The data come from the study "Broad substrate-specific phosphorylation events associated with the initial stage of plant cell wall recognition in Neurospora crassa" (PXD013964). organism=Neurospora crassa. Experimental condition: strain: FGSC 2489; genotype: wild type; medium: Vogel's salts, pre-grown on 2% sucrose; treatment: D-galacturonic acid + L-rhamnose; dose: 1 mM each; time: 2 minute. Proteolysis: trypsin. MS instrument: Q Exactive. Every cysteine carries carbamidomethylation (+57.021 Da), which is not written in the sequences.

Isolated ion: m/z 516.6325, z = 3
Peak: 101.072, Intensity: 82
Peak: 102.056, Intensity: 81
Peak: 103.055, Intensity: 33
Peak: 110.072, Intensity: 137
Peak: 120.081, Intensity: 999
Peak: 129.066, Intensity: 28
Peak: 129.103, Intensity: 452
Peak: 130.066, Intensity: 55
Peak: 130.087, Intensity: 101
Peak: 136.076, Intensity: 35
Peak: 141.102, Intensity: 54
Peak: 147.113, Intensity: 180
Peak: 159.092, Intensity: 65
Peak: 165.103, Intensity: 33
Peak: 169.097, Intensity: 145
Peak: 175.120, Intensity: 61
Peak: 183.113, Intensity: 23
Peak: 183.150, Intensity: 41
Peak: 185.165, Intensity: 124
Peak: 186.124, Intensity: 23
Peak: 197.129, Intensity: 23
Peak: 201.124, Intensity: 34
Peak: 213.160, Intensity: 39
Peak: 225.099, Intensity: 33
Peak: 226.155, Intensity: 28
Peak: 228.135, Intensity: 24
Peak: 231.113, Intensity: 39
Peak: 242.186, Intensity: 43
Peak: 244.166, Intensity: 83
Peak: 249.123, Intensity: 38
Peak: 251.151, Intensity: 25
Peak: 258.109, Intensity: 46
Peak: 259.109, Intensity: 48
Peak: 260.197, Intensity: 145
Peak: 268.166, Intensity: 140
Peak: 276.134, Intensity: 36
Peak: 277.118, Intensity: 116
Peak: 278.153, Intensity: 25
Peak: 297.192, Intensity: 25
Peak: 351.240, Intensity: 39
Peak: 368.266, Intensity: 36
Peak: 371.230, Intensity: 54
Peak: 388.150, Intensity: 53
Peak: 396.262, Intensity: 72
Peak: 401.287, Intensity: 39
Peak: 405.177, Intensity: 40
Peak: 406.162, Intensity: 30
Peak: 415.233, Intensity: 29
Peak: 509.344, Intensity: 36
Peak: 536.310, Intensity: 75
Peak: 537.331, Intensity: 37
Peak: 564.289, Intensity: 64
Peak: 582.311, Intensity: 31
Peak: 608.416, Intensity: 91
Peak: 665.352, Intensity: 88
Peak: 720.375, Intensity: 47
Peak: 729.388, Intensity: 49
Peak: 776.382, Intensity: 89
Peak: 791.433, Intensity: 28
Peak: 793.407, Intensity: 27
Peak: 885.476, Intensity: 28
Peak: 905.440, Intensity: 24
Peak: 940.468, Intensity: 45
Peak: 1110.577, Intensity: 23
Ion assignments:
y1 +K	147.113
y2 +L	260.197
y4 +FE	536.310
y5 +E	665.352
y6 +Q	793.407
y7 +F	940.468
y9 +AV	1110.577
b2 +VL	213.160
b5 +KPA	509.344
b6 +V	608.416
y1-18	129.103
y1-17	130.087
y2-18	242.186
y3-18	371.230
y6-17	776.382
a2	185.165
internal PA-28	141.102
internal PA	169.097
internal KP	226.155
internal EF-28	249.123
internal QE	258.109
internal EF-18	259.109
internal PAV	268.166
internal FQ	276.134
internal EF	277.118
internal KPA	297.192
internal EFE-18	388.150
internal KPAV	396.262
internal FQE	405.177
internal EFE	406.162
internal PAVF	415.233
Q immonium	101.072
E immonium	102.056
F immonium	120.081
Rank 1: VLKPAVFQEFELK - 0.99
Mods: none | Matched intensity: 75% | Bond coverage: 9 of 12 | Taxon: Neurospora crassa | Precursor neutral mass: 1546.876 Da | Order taken from the database: V1-L2, K3-P4, F10-E11